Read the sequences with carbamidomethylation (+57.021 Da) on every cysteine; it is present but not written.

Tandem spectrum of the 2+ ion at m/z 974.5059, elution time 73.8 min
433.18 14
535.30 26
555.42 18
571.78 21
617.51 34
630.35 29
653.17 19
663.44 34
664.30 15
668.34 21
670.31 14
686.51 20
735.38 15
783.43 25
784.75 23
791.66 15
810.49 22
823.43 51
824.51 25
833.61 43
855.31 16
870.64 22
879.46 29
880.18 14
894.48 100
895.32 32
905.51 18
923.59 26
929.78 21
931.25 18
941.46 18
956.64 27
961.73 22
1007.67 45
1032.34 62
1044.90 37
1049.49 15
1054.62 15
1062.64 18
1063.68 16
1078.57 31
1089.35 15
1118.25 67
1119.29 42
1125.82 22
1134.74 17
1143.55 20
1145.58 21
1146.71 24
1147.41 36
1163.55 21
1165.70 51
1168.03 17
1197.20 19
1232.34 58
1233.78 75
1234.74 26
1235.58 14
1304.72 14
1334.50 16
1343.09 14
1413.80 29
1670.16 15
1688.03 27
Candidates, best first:
* AALVEEGLSALACGAFNVR (high, 99%)
PTMs: only the fixed ones
Formula: C84H138N24O27S
Precursor error: +4.5 ppm
Matched intensity: 33%
Bond coverage: 9 of 18
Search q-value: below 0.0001
Source protein: Argininosuccinate synthase (argG, U1GJC9)
Location: 75-93
Taxon: Cutibacterium granulosum
Fragment ions:
535.30,y(4)
663.44,y(6)
664.30,y(6) M+1
668.34,y(13)++
670.31,b(7)
783.43,b(8)
823.43,y(7)
824.51,y(7) M+1
870.64,b(9)
894.48,y(8)
895.32,y(8) M+1
923.59,b(10)-H2O
941.46,b(10)
1007.67,y(9)
1054.62,b(11)
1078.57,y(10)
1165.70,y(11)
1413.80,b(15)

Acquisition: Organism of origin: Cutibacterium granulosum DSM 20700. The sample was digested using trypsin. Spectra from Orbitrap Fusion Lumos, fragmentation method CID. Fragment tolerance: 0.5 m/z.